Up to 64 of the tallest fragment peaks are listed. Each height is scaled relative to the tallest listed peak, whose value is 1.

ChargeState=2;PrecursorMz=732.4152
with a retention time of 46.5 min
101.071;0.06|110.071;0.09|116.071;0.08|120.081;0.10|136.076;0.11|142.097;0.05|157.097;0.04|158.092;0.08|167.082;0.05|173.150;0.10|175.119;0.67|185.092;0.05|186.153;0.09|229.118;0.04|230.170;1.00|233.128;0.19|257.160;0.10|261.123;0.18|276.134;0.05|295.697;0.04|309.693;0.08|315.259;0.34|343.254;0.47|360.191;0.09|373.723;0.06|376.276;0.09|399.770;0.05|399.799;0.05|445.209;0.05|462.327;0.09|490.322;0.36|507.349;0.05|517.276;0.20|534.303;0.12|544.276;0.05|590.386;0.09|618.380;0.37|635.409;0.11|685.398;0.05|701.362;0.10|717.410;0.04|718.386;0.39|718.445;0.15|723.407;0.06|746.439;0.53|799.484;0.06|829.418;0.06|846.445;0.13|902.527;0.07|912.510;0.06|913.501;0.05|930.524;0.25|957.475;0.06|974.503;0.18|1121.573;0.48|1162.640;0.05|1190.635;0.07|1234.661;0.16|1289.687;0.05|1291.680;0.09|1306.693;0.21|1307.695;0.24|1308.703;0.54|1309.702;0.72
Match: [+229.1629]-LFQQPSPYVR
Match confidence: firm, 99%
Could also be: none close
PTMs: a TMT 6/10/11-plex tag on the N-terminus | Calculated monoisotopic mass: 1462.8135 Da | Error: +1.6 ppm | Explained intensity: 71% | Cleavages seen: 7 of 9 | Neutral mass: 1462.816 Da
Fragment assignments:
101.071;0.06 = Q immonium|110.071;0.09 = n/a|116.071;0.08 = n/a|120.081;0.10 = F immonium|136.076;0.11 = Y immonium|142.097;0.05 = n/a|157.097;0.04 = int. PS-CO|158.092;0.08 = y1-NH3|167.082;0.05 = int. PS-H2O|173.150;0.10 = n/a|175.119;0.67 = y1|185.092;0.05 = int. PS|186.153;0.09 = n/a|229.118;0.04 = n/a|230.170;1.00 = intact tag|233.128;0.19 = int. PY-CO|257.160;0.10 = y2-NH3|261.123;0.18 = int. PY|276.134;0.05 = int. FQ|295.697;0.04 = n/a|309.693;0.08 = n/a|315.259;0.34 = a1|343.254;0.47 = b1|360.191;0.09 = int. PYV|373.723;0.06 = n/a|376.276;0.09 = n/a|399.770;0.05 = n/a|399.799;0.05 = n/a|445.209;0.05 = int. PSPY|462.327;0.09 = a2|490.322;0.36 = b2|507.349;0.05 = n/a|517.276;0.20 = y4-NH3|534.303;0.12 = y4|544.276;0.05 = int. PSPYV|590.386;0.09 = a3|618.380;0.37 = b3|635.409;0.11 = n/a|685.398;0.05 = n/a|701.362;0.10 = y6-NH3|717.410;0.04 = n/a|718.386;0.39 = y6|718.445;0.15 = a4|723.407;0.06 = prec-H2O²⁺|746.439;0.53 = b4|799.484;0.06 = n/a|829.418;0.06 = y7-NH3|846.445;0.13 = y7|902.527;0.07 = a6|912.510;0.06 = b6-H2O|913.501;0.05 = b6-NH3|930.524;0.25 = b6|957.475;0.06 = y8-NH3|974.503;0.18 = y8|1121.573;0.48 = y9|1162.640;0.05 = a8|1190.635;0.07 = b8|1234.661;0.16 = n/a|1289.687;0.05 = n/a|1291.680;0.09 = n/a|1306.693;0.21 = n/a|1307.695;0.24 = n/a|1308.703;0.54 = n/a|1309.702;0.72 = n/a

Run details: The analysed material came from Rattus norvegicus. Proteins were digested with trypsin. For these measurements the instrument was Q Exactive and fragmentation was done by HCD.